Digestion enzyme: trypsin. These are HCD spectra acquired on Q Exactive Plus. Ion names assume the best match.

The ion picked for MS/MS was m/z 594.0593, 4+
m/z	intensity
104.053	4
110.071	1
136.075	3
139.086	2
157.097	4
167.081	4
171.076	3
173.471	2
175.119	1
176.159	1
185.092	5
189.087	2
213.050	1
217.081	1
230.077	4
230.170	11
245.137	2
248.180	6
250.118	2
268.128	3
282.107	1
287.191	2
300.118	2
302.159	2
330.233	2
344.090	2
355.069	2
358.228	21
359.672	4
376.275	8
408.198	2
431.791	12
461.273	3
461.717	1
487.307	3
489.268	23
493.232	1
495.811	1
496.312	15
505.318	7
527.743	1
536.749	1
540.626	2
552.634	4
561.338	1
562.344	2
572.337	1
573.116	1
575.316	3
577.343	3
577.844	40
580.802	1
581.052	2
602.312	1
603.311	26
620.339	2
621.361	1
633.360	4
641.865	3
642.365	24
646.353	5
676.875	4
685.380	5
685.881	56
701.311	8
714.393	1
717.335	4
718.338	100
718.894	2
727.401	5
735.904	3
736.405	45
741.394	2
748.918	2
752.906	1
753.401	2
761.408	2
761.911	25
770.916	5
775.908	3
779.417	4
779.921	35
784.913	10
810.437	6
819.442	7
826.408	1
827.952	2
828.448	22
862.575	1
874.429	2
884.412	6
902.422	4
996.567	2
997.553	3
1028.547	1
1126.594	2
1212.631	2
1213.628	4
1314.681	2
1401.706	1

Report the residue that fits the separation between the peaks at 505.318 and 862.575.
The separation is 357.257, consistent with lysine (K) with a TMT 6/10/11-plex tag at residue mass 357.258.

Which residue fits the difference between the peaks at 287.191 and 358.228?
The gap amounts to 71.037; the matching residue is alanine (A) at residue mass 71.037.

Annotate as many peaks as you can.
y_1 +K[TMT6plex] = 376.275; y_2 +E = 505.318; y_3 +K[TMT6plex] = 862.575; y_3++ = 431.791; y_4++ +E = 496.312; y_5++ +Y = 577.844; y_6++ +E = 642.365; y_7++ +S = 685.881; y_8++ +T = 736.405; y_9++ +S = 779.921; y_10++ +P = 828.448; y_10+++ = 552.634; b_1 +[TMT6plex]-G = 287.191; b_2 +A = 358.228; b_3 +M = 489.268; b_4 +N = 603.311; b_5 +D = 718.338; b_7 +PS = 902.422; y_2-H2O = 487.307; y_6-H2O++ = 633.360; y_7-H2O++ = 676.875; y_8-H2O++ = 727.401; y_9-H2O++ = 770.916; y_10-H2O++ = 819.442; b_5-NH3 = 701.311; b_7-H2O = 884.412; a_2 = 330.233; a_3 = 461.273; a_4 = 575.316; a_7 = 874.429; int. PS-CO = 157.097; int. PS-H2O = 167.081; int. ST-H2O = 171.076; int. PS = 185.092; int. ST = 189.087; int. SE = 217.081; int. ND = 230.077; int. DPS-H2O = 282.107; int. DPS = 300.118; int. EYEK[TMT6plex] = 779.417; M immonium = 104.053; Y immonium = 136.075; cleaved tag = 230.170

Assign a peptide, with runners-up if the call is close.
{"[TMT6plex]-GAMNDPSTSEYEK[TMT6plex]EK[TMT6plex]": 0.99}